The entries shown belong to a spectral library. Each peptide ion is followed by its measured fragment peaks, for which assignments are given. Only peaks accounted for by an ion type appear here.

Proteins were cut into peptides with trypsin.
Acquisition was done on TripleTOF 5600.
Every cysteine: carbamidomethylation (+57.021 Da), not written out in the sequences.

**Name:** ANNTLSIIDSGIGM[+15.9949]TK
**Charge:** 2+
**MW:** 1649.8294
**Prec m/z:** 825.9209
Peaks
- 186.085 [50] "b2"
- 230.151 [37] "y2-H2O"
- 300.129 [74] "b3"
- 383.169 [62] "b4-H2O"
- 401.181 [115] "b4"
- 452.218 [195] "y4"
- 497.235 [112] "b5-NH3"
- 514.270 [75] "b5"
- 584.275 [50] "b6-NH3"
- 622.324 [87] "y6"
- 645.356 [62] "y7-CH4SO"
- 873.465 [99] "y9-CH4SO"
- 937.453 [284] "y9"
- 1050.553 [124] "y10"
- 1137.596 [417] "y11"
- 1199.644 [37] "b12"
- 1232.649 [25] "y12-H2O"
- 1250.675 [112] "y12"
- 1256.657 [25] "b13"
- 1287.720 [25] "y13-CH4SO"
- 1403.665 [37] "b14"
- 1650.844 [1000] "precursor"
Conf.: secure, 99%

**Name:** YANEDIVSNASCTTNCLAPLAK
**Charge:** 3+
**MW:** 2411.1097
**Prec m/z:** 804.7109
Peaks
- 218.150 [116] "y2"
- 282.180 [55] "internal LAP"
- 328.186 [58] "internal DIV"
- 345.158 [57] "internal CLA"
- 428.288 [1000] "y4"
- 478.194 [86] "b4"
- 485.266 [51] "y9-H2O^2"
- 499.320 [240] "y5"
- 576.203 [65] "b5-NH3"
- 593.219 [62] "b5"
- 612.403 [79] "y6"
- 688.289 [51] "b6-H2O"
- 706.306 [213] "b6"
- 772.442 [122] "y7"
- 788.345 [95] "b7-NH3"
- 886.481 [221] "y8"
- 987.534 [177] "y9"
- 1006.458 [75] "b9"
- 1088.590 [174] "y10"
- 1146.521 [51] "b11-H2O"
- 1248.610 [116] "y11"
- 1335.621 [102] "y12"
- 1590.729 [63] "y15-NH3"
- 1706.830 [68] "y16"
- 1984.850 [126] "b18"
Conf.: secure, 99%